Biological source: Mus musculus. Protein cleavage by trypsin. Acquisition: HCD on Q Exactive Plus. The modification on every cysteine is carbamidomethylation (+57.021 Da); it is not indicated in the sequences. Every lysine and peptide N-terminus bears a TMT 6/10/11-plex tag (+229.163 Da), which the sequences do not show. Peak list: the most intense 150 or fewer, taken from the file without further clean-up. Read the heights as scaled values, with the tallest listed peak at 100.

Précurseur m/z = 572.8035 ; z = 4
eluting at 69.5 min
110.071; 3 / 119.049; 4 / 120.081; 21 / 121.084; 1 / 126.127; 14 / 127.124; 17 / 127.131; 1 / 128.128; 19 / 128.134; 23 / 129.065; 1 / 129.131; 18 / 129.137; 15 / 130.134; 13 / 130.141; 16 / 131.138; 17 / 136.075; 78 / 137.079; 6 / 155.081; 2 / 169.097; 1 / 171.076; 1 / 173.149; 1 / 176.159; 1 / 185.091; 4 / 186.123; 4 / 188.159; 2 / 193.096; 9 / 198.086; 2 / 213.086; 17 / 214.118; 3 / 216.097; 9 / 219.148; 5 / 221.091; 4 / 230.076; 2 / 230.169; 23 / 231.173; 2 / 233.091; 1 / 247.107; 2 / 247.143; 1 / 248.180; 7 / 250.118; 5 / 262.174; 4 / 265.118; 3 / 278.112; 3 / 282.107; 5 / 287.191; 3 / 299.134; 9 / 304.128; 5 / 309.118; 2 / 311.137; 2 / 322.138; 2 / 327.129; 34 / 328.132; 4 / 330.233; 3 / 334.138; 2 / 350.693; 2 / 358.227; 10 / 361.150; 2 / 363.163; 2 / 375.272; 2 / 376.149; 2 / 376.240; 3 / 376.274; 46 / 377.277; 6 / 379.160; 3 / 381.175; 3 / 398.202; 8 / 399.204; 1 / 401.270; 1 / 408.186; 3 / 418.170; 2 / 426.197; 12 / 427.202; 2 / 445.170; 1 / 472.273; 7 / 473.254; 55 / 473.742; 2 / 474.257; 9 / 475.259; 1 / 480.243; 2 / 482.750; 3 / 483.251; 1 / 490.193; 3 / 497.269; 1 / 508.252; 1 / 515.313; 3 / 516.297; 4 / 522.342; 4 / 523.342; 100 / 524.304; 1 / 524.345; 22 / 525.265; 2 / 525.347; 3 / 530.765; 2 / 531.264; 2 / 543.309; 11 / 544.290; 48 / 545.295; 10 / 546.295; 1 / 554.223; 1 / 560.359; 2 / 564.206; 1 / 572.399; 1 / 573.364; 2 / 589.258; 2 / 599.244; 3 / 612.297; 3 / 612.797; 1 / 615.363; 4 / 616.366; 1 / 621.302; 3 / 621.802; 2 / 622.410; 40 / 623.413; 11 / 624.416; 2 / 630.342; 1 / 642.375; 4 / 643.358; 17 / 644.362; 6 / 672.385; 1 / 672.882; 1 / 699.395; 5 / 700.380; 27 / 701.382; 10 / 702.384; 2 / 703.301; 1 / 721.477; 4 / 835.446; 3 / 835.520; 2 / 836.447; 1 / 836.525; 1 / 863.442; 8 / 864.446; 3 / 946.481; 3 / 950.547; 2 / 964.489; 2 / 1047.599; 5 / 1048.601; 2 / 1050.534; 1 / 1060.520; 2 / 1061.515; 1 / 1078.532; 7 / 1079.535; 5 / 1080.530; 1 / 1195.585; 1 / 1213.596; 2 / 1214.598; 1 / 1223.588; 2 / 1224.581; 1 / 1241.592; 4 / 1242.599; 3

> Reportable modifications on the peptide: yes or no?
Yes: deamidation on N3.

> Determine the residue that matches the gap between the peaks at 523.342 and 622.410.
A residue mass of 99.068, that of valine (V), matches the observed gap of 99.068.

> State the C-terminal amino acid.
Lysine (K)

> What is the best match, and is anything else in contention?
GAN[+0.9840]AVGYTNYPDNVVFK
Match confidence: confident, 99%

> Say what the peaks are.
F immonium = 120.081; F immonium 13C = 121.084; reporter ion = 126.127; reporter ion = 127.124; reporter ion = 127.131; reporter ion = 128.128; reporter ion = 128.134; reporter ion = 129.131; reporter ion = 129.137; reporter ion = 130.134; reporter ion = 130.141; reporter ion = 131.138; Y immonium = 136.075; Y immonium 13C = 137.079; int. PD-CO = 185.091; int. NV-CO = 186.123; int. GY-CO = 193.096; int. TN-H2O = 198.086; int. PD = 213.086; int. NV = 214.118; int. TN = 216.097; int. VF-CO = 219.148; int. GY = 221.091; int. DN = 230.076; whole tag = 230.169; whole tag 13C = 231.173; int. YT-H2O = 247.107; int. VF = 247.143; int. NY-CO = 250.118; y2++ = 262.174; int. YT = 265.118; int. NY = 278.112; b1 = 287.191; int. GYT-H2O = 304.128; int. GYT = 322.138; int. PDN = 327.129; int. PDN 13C = 328.132; a2 = 330.233; b2 = 358.227; int. YTN-H2O = 361.150; int. YPD = 376.149; y1 = 376.274; y1 13C = 377.277; int. YTN = 379.160; int. PDNV = 426.197; int. PDNV 13C = 427.202; b3 = 473.254; b3 13C = 474.257; b3 13C2 = 475.259; int. NYPD = 490.193; a4 = 516.297; y2 = 523.342; y7++ = 524.304; y2 13C = 524.345; int. PDNVV = 525.265; y2 13C2 = 525.347; b4 = 544.290; b4 13C = 545.295; b4 13C2 = 546.295; a5 = 615.363; a5 13C = 616.366; y3 = 622.410; y3 13C = 623.413; y3 13C2 = 624.416; b5 = 643.358; b5 13C = 644.362; a6 = 672.385; b6 = 700.380; b6 13C = 701.382; b6 13C2 = 702.384; y4 = 721.477; a7 = 835.446; y5 = 835.520; a7 13C = 836.447; y5 13C = 836.525; b7 = 863.442; b7 13C = 864.446; b8-H2O = 946.481; y6 = 950.547; b8 = 964.489; y7 = 1047.599; y7 13C = 1048.601; a9 = 1050.534; b9-H2O = 1060.520; b9-H2O 13C = 1061.515; b9 = 1078.532; b9 13C = 1079.535; b9 13C2 = 1080.530; a10 = 1213.596; a10 13C = 1214.598; b10-H2O = 1223.588; b10-H2O 13C = 1224.581; b10 = 1241.592; b10 13C = 1242.599

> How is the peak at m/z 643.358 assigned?
Ion: b5. m/z: 643.358. Corresponds to the first 5 residues (GANAV), charge 1+.